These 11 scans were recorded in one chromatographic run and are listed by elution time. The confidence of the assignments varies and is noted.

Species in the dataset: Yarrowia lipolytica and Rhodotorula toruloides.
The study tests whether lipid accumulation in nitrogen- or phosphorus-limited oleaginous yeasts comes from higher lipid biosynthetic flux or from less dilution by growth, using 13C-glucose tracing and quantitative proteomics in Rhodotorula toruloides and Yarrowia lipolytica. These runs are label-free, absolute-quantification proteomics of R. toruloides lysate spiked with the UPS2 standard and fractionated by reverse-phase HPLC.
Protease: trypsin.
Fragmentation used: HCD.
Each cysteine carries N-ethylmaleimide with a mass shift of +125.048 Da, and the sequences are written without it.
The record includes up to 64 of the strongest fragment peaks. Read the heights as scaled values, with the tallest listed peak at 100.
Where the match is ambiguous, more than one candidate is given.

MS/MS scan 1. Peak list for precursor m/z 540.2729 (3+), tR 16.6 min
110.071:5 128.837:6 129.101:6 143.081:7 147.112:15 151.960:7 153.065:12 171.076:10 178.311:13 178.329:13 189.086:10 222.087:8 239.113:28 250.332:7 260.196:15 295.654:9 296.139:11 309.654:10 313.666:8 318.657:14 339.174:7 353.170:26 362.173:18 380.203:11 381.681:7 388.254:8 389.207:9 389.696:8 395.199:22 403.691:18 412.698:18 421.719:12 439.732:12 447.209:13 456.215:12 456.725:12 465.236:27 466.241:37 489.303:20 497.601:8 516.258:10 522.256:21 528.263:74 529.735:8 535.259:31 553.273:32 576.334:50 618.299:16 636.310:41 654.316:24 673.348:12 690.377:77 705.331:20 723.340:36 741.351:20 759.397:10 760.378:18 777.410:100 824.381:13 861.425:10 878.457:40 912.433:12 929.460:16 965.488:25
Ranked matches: unidentified

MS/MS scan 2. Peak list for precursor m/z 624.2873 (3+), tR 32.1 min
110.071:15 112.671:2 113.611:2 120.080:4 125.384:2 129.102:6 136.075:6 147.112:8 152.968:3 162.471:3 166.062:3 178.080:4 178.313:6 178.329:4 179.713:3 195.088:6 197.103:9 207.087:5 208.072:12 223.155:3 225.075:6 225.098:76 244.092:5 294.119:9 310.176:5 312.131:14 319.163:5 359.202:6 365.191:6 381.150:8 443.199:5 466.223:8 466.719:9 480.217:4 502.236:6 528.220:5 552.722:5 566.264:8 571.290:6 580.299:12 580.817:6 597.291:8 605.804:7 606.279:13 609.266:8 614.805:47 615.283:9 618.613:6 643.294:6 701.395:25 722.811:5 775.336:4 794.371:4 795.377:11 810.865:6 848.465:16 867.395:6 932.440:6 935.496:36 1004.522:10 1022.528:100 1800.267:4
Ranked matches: no confident match

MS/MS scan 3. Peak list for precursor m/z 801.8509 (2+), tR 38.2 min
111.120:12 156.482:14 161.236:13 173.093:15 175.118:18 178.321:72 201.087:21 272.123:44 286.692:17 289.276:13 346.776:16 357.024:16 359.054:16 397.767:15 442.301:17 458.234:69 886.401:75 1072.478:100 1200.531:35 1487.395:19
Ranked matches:
1. AEAMQWGNEQPGER | 0.99
Formula: C66H99N21O24S | Precursor mass error: -1.3 ppm
Peak identities: 173.093 -> a2+, 175.118 -> y1+, 201.087 -> b2+, 272.123 -> b3+, 458.234 -> y4+, 886.401 -> y8+, 1072.478 -> y9+, 1200.531 -> y10+

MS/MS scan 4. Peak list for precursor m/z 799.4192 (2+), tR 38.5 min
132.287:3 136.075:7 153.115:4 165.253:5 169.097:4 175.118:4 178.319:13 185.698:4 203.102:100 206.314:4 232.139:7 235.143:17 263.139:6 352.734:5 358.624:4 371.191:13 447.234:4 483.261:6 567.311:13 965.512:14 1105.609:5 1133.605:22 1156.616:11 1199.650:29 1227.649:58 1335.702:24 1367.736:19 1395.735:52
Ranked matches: unknown

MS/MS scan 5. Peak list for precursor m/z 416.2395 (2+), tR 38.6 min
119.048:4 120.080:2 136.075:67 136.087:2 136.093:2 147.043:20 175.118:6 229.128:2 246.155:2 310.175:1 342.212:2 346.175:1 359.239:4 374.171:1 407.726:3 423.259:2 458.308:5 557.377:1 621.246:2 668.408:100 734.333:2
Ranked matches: no peptide assigned

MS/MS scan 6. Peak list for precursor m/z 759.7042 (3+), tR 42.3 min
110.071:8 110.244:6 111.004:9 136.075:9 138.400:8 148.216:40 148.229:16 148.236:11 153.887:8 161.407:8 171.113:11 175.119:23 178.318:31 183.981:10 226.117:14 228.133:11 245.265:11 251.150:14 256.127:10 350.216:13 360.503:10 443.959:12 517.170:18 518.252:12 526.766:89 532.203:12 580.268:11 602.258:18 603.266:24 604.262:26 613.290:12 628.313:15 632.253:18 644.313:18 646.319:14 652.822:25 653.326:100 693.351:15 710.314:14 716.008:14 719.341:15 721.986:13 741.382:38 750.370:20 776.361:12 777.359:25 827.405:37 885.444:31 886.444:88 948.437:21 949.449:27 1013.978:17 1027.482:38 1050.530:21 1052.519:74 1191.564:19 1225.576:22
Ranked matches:
1. IHVDDLYGGGPTPQGSSAVNHR | 0.90
Formula: C97H149N31O33 | Precursor mass error: -1.2 ppm | From protein: BY PROTMAP: gi|647401527|emb|CDR47830.1| RHTO0S15e02520g1_1 [Rhodosporidium toruloides] (FGENESH: predicted gene_7.430, A0A0K3CEP0)
Peak identities: 110.071 -> Imm-H, 136.075 -> Imm-Y, 175.119 -> y1+, 251.150 -> b2+, 256.127 -> int. GPT, 350.216 -> b3+, 518.252 -> y10-NH3++, 526.766 -> y10++, 580.268 -> b5+, 613.290 -> b12++, 652.822 -> b13-H2O++, 693.351 -> b6+, 827.405 -> y8+, 1013.978 -> y20++, 1027.482 -> b10+, 1052.519 -> y10+, 1225.576 -> b12+

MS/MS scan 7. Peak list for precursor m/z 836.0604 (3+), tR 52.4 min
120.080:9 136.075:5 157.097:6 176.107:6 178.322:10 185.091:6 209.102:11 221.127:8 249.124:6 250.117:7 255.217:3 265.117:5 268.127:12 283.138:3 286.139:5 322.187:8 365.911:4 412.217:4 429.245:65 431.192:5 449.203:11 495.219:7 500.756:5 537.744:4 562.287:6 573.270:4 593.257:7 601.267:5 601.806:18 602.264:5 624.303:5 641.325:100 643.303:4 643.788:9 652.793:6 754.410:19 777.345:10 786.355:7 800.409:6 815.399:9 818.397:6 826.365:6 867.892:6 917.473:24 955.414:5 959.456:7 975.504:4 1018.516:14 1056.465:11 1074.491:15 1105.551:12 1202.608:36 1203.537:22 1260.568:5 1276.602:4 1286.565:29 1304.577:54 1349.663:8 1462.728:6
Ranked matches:
1. NTEMLHYNMVAPSAVEKSAEER | 0.60
Peak identities: 136.075 -> Imm-Y, 500.756 -> y9-H2O++, 573.270 -> y5-H2O+, 601.806 -> y11++, 643.788 -> b11-H2O++, 652.793 -> b11++, 959.456 -> y17++, 1018.516 -> y9+, 1105.551 -> y10+, 1202.608 -> y11+, 1286.565 -> b11-H2O+, 1304.577 -> b11+

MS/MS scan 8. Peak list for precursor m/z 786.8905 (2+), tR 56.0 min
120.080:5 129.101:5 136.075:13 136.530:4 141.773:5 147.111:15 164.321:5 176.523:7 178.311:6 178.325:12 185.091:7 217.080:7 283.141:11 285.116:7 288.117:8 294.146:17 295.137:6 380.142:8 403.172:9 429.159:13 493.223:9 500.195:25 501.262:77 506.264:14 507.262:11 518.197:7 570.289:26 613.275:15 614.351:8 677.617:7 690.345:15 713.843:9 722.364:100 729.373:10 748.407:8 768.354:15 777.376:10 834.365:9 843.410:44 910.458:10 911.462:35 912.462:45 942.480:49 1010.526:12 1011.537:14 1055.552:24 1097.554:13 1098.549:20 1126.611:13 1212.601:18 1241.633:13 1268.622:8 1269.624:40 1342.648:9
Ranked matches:
1. ETTDALVNDIPGAEK | 0.99
Formula: C66H109N17O27 | Precursor mass error: -0.9 ppm | From protein: Putative hydrolase (FGENESH: predicted gene_1.239, A0A0K3C6A4)
Peak identities: 129.101 -> y1-H2O+, 147.111 -> y1+, 217.080 -> int. TD, 288.117 -> int. TDA, 429.159 -> b4-H2O+, 500.195 -> b5-H2O+, 501.262 -> y5+, 518.197 -> b5+, 613.275 -> b6-H2O+, 614.351 -> y6+, 713.843 -> y14-NH3++, 722.364 -> y14++, 729.373 -> y7+, 843.410 -> y8+, 942.480 -> y9+, 1055.552 -> y10+, 1126.611 -> y11+, 1241.633 -> y12+, 1342.648 -> y13+

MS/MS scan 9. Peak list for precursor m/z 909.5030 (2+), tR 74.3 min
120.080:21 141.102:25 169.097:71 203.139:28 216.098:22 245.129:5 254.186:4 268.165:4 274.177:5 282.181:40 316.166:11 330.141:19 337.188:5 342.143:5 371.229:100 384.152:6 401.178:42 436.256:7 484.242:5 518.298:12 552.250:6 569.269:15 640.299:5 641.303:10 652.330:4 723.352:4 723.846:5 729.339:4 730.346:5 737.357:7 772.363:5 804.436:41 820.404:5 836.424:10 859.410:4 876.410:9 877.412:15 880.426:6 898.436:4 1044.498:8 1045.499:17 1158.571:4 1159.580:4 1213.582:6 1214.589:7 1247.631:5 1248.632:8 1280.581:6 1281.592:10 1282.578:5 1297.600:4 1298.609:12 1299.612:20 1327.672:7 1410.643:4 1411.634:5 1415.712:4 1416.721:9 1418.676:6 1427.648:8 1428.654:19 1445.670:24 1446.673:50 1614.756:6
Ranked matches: not identified
Some peaks fit a peptide that may have been co-isolated: SQNAPAPAVTDSSAFPALA/2 at m/z 907.95, with 203.139 -> y2+, 216.098 -> b2+, 274.177 -> y3+, 330.141 -> b3+, 371.229 -> y4+, 401.178 -> b4+, 518.298 -> y5+, 569.269 -> b6+, 737.357 -> b8+, 836.424 -> b9+, 1297.600 -> b14+

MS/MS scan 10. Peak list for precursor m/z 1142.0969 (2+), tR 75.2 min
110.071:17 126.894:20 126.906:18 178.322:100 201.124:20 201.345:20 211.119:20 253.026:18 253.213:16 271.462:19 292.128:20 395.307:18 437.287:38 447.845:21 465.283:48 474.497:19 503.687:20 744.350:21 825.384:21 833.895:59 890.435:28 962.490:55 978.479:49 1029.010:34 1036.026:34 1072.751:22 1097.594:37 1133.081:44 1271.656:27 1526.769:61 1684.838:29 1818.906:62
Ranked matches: not identified

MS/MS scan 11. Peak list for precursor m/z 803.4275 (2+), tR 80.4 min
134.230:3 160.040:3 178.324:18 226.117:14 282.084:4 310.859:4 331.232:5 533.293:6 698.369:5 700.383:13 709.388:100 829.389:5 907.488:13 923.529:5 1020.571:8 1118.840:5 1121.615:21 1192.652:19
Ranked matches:
1. TSPQATINFLSDAIK | 0.99
Formula: C71H116N18O24 | Precursor mass error: -0.3 ppm | From protein: Putative hydrolase (FGENESH: predicted gene_7.496, A0A0K3CIC8)
Peak identities: 226.117 -> int. PQ, 331.232 -> y3+, 533.293 -> y5+, 700.383 -> y13-H2O++, 709.388 -> y13++, 907.488 -> y8+, 1020.571 -> y9+, 1121.615 -> y10+, 1192.652 -> y11+